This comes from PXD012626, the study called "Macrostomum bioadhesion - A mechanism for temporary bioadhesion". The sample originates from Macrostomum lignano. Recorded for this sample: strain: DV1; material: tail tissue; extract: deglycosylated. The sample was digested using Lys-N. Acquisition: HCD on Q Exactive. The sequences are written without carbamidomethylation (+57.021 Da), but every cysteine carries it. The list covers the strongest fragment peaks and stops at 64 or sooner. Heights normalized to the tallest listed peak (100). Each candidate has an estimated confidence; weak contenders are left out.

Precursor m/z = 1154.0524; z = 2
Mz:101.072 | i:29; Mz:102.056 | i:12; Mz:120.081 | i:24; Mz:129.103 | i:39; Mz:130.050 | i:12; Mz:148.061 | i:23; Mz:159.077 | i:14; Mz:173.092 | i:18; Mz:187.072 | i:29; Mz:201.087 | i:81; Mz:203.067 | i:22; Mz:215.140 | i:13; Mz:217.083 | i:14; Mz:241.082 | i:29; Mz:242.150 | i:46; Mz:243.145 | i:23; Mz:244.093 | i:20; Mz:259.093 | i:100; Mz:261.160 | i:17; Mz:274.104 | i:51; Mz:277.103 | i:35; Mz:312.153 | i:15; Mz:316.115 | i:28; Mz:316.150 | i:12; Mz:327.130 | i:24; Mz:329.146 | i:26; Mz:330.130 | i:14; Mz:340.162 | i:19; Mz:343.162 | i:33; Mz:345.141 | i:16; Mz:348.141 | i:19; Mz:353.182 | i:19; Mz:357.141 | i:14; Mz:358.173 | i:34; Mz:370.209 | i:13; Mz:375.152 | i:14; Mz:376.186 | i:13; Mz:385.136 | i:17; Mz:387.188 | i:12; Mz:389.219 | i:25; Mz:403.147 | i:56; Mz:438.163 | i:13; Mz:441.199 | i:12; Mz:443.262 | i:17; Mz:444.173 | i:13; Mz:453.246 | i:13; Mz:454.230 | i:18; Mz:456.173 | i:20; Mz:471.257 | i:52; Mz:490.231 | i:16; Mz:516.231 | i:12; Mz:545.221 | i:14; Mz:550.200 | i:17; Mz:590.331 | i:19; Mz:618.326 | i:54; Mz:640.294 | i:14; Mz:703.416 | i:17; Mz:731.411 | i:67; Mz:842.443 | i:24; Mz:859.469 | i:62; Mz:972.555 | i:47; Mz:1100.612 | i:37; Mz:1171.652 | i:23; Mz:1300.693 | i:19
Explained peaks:
- 148.061: y1 +E
- 277.103: y2 +E
- 348.141: y3 +A
- 550.200: y5 +SD
- 243.145: b2 +KN
- 358.173: b3 +D
- 471.257: b4 +I
- 618.326: b5 +F
- 731.411: b6 +L
- 859.469: b7 +Q
- 972.555: b8 +L
- 1100.612: b9 +Q
- 1171.652: b10 +A
- 1300.693: b11 +E
- 130.050: y1-H2O
- 259.093: y2-H2O
- 330.130: y3-H2O
- 340.162: b3-H2O
- 453.246: b4-H2O
- 454.230: b4-NH3
- 842.443: b7-NH3
- 443.262: a4
- 590.331: a5
- 703.416: a6
- 159.077: int DA-CO
- 173.092: int AE-CO
- 187.072: int DA
- 201.087: int AE
- 203.067: int SD
- 215.140: int TL
- 217.083: int DT
- 242.150: int LQ
- 244.093: int QD
- 261.160: int IF
- 274.104: int SDA
- 316.115: int DAE
- 316.150: int LSD
- 327.130: int QDT-H2O
- 329.146: int QAE
- 343.162: int NDI
- 345.141: int QDT
- 370.209: int QLQ
- 376.186: int DIF
- 387.188: int LSDA
- 389.219: int FLQ
- 403.147: int SDAE
- 444.173: int AEQD
- 490.231: int NDIF
- 101.072: imm(Q)
- 102.056: imm(E)
- 120.081: imm(F)
Putative IDs:
#1 KNDIFLQLQAEQDTLSDAEE - very strong
Modified residues: none
Molecular formula: C98H155N25O39
Precursor error: -0.5 ppm
Explained intensity: 86%
Backbone bonds with an ion: 14 of 19
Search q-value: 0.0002